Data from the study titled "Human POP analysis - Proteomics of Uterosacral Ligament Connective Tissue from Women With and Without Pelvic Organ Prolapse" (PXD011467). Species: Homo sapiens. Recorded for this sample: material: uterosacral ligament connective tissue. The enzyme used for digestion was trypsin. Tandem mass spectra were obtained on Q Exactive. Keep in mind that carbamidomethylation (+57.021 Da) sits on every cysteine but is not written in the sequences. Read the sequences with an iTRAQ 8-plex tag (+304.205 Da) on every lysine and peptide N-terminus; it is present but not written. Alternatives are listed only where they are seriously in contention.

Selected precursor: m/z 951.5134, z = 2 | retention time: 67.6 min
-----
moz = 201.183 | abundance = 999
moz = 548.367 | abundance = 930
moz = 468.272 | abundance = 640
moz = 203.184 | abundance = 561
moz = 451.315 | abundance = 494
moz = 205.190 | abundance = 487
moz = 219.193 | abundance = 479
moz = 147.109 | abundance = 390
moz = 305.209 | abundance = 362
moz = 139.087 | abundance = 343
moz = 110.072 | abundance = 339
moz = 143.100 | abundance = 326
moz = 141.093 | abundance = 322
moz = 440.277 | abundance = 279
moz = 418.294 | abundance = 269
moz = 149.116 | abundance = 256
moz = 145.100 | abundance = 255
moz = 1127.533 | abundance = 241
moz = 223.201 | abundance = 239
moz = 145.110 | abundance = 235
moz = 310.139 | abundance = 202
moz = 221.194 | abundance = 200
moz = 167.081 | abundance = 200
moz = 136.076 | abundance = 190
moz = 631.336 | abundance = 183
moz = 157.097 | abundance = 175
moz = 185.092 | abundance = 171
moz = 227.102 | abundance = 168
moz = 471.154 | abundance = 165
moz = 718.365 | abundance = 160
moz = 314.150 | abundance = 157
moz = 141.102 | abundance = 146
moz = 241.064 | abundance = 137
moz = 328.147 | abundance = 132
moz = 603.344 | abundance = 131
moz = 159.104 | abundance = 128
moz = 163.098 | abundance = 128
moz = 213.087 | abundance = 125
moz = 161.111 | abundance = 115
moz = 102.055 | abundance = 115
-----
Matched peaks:
451.315: y1+ +K
548.367: y2+ +P
468.272: b1+ +Y
631.336: b2+ +Y
718.365: b3+ +S
1127.533: b6+ +FFD
440.277: a1+
603.344: a2+
136.076: Imm-Y
305.209: whole tag
Peptide matches:
1) YYSFFDLNPK (very high)
Mods: only the fixed ones
Monoisotopic mass: 1901.0185 Da
Cleavages seen: 6 of 9
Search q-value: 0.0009
Neutral mass: 1901.012 Da
Stretches of unproven order: F4-D6, L7-N8